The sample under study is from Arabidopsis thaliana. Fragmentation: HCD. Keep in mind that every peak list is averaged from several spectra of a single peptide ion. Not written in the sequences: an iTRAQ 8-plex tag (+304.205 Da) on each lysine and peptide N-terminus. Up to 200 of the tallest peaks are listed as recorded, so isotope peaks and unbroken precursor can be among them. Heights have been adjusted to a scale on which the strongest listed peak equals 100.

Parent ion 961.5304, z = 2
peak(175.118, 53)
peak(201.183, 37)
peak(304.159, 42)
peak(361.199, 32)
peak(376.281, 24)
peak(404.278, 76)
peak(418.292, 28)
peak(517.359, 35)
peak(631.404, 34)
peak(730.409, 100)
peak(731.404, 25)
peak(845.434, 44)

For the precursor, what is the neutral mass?
1921.046 Da = 2 × (m/z − 1.00728).

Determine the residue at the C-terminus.
Arginine, R.

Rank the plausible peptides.
VLNFAIDDAILEER
Assignment confidence: very high, 99%

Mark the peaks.
- 175.118: y1
- 304.159: y2
- 730.409: y6
- 845.434: y7
- 404.278: b1
- 517.359: b2
- 631.404: b3
- 376.281: a1
- 731.404: y6 isotope

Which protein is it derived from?
Adenylate kinase 4 (ADK1, O82514), residues 143 to 156.

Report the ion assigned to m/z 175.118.
Assignment for m/z 175.118: y1, i.e. the last residue (R), charge 1+.